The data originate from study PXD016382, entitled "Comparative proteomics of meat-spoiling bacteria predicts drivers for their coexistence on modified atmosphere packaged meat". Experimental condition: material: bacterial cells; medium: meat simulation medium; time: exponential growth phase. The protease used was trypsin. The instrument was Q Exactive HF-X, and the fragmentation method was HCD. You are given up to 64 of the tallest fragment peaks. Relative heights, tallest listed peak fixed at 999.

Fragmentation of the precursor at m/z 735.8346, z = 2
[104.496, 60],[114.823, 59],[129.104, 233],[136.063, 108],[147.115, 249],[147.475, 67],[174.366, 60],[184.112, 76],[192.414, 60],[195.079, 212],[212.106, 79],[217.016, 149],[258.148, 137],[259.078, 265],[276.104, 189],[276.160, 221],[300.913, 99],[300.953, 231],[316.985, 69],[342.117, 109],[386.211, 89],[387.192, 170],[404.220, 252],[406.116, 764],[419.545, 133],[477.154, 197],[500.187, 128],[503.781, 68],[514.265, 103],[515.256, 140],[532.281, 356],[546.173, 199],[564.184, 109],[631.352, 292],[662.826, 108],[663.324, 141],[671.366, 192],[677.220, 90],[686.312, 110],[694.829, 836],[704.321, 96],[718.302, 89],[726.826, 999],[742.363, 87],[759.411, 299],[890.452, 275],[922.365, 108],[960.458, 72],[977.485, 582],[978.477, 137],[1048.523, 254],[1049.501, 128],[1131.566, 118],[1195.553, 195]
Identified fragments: y1-18 at 129.10; y1 at 147.12; b2-64 at 212.11; y2-18 at 258.15; b2-17 at 259.08; b2 at 276.10; y2 at 276.16; y3-18 at 386.21; y3-17 at 387.19; y3 at 404.22; b3-17 at 406.12; b4-17 at 477.15; y4-18 at 514.27; y4-17 at 515.26; y4 at 532.28; b5-17 at 564.18; y5 at 631.35; precursor-18(2+) at 726.83; y6 at 759.41; y7 at 890.45; b8-17 at 922.37; y8-17 at 960.46; y8 at 977.49; y9 at 1048.52; y10-64 at 1131.57; y10 at 1195.55
Rank 1: QM[Oxidation]M[Oxidation]ASMQVQQEK - high
PTMs: oxidation on M2 and oxidation on M3
Chemical formula: C57H99N17O22S3
Monoisotopic mass: 1469.6313 Da
Explained intensity: 63%
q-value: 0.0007